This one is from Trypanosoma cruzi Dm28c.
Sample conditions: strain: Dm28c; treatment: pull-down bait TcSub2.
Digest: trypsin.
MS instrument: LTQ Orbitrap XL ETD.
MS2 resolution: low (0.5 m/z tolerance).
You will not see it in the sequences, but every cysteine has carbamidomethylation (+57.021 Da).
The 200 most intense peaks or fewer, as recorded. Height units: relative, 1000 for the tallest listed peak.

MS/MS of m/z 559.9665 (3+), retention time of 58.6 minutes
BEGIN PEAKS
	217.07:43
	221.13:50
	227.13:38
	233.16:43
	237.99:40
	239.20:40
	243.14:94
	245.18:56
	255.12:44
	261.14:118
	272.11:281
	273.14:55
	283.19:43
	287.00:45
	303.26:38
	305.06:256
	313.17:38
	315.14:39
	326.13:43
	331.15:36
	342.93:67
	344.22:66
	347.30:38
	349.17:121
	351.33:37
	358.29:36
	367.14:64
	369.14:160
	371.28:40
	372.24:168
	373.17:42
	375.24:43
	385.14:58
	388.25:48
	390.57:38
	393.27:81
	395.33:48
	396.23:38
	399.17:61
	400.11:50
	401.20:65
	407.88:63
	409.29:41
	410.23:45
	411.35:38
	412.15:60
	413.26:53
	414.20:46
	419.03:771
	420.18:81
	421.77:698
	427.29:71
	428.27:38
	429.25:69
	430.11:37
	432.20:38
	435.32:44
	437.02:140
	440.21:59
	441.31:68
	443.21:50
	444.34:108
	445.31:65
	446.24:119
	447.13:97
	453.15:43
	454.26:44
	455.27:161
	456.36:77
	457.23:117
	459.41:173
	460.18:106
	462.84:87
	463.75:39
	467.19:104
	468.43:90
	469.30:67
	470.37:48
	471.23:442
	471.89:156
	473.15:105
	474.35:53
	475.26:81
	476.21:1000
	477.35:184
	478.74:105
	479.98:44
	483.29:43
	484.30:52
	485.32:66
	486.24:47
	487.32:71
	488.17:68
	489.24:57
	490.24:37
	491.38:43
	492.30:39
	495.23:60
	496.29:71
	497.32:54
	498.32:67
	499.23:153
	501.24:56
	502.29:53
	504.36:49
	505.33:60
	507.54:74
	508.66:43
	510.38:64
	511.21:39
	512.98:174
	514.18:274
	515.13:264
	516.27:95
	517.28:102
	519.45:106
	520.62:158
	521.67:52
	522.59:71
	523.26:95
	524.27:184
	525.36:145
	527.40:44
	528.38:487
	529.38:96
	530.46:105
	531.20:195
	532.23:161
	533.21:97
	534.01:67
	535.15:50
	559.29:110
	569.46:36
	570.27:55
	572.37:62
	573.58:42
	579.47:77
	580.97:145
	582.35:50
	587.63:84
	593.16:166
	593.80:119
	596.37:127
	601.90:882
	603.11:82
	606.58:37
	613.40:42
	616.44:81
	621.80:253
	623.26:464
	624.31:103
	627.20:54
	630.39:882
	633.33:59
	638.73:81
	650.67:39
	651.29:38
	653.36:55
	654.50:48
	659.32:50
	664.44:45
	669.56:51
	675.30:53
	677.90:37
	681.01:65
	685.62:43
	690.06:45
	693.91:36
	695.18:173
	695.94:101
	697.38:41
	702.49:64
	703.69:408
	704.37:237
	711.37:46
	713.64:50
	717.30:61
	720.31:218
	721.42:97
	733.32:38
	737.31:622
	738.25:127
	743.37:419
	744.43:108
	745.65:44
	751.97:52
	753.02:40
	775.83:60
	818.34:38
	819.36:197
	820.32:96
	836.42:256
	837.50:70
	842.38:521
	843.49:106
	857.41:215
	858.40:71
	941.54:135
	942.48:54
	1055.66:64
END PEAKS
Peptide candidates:
- NRPVEFVVNFGFPR [0.99]
Mods: none | Monoisotopic mass: 1676.8787 Da | Matched intensity: 42% | Cleavages seen: 8 of 13 | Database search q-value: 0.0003 | Protein: Uncharacterized protein (TCDM_09798, V5BDQ3) | Residues: 751-764 | Observed mass: 1676.878 Da
Fragment ions: 476.21 [y(4)], 601.90 [b(10)^2], 630.39 [b(11)^2], 419.03 [y(7)^2 or y(3)], 421.77 [b(7)^2], 737.31 [y(6)], 842.38 [b(7)], 528.38 [b(9)^2], 623.26 [y(5)], 471.23 [b(8)^2], 743.37 [b(6)], 703.69 [b(12)^2], 272.11 [y(2)], 836.42 [y(7)], 720.31 [y(6)-NH3], 477.35 [y(4) M+1], 372.24 [b(6)^2], 941.54 [b(8)], 738.25 [y(6) M+1], 744.43 [b(6) M+1], 843.49 [b(7) M+1], 467.19 [b(4)], 624.31 [y(5) M+1], 721.42 [y(6)-NH3 M+1], 243.14 [a(2)], 837.50 [y(7) M+1], 942.48 [b(8) M+1]